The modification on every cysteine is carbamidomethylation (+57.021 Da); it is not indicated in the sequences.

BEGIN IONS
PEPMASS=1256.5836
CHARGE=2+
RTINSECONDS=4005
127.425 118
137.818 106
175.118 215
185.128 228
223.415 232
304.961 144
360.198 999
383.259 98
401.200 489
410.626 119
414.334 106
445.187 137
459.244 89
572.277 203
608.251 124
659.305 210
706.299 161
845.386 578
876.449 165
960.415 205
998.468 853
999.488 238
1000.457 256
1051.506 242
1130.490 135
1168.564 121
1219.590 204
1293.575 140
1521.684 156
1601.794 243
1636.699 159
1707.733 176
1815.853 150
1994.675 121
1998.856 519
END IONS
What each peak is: {"y3": 360.198, "y7": 845.386, "y18": 1998.856, "b4": 401.200, "b2": 185.128, "y1": 175.118, "y6": 659.305, "y8": 960.415, "b12": 1219.590, "y5": 572.277, "y15": 1707.733, "b9": 876.449, "y14": 1636.699, "y13": 1521.684, "y11": 1293.575}
Rank 1: LATDLPGHADEVYAVDWSPDGQR
Reliability: 99%
PTMs: none
Elemental formula: C110H162N30O38
Monoisotopic mass: 2511.1666 Da
Precursor error: -5.6 ppm
Cleavages seen: 13 of 22
Source protein: Notchless protein homolog 1 (Nle1, Q8VEJ4)
Protein positions: 448-470

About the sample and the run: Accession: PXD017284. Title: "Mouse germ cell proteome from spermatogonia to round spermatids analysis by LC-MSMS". Organism(s): Mus musculus. Sample conditions: material: male germ cells; fraction: fraction 1. Cleavage enzyme: trypsin. The mass spectrometer used was Q Exactive HF, with HCD as the fragmentation method.